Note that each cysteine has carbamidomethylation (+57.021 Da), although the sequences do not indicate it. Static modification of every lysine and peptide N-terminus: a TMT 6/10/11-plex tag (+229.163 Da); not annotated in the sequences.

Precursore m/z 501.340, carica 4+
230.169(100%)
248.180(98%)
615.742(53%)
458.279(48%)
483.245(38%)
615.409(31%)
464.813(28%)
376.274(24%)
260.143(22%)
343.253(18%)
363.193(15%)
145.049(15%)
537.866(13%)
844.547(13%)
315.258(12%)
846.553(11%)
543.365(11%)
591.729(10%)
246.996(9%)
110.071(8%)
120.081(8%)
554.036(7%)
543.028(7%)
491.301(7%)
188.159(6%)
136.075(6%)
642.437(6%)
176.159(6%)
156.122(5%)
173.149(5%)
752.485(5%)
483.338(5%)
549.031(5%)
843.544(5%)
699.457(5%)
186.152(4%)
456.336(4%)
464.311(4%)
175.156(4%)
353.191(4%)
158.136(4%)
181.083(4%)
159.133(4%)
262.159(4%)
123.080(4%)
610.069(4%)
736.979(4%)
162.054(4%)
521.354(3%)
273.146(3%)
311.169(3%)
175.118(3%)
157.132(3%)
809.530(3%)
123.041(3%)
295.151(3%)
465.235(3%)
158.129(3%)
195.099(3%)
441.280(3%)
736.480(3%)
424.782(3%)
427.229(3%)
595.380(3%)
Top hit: IIKDILKDK, confident
Formula: C82[13C]16H172N16[15N]4O22 | Theoretical neutral mass: 2001.3373 Da | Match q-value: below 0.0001 | Source protein: Pre-mRNA-processing factor 40 homolog A (Prpf40a, Q9R1C7) | Organism: Mus musculus | Residues whose order the peaks leave open: none
Annotated peaks:
376.274  y1
491.301  y2
424.782  y3(2+)
537.866  y5(2+)
595.380  y6(2+)
554.036  y8(3+)
343.253  b1
456.336  b2
464.813  b4(2+)
521.354  b5(2+)
543.028  b8(3+)
315.258  a1
230.169  whole tag
543.365  b8(3+) iso1

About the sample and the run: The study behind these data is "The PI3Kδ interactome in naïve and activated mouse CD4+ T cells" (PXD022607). The sample was prepared from Mus musculus. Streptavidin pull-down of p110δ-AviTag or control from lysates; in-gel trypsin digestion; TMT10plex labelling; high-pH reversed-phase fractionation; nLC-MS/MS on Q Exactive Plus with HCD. Conditions of this sample: material: CD4+ T cell blasts; extract: streptavidin affinity purification; mixed: p110δ-AviTag vs control pull-down, unstimulated vs TCR-stimulated. Digestion was done with trypsin. Instrument: Q Exactive Plus, HCD.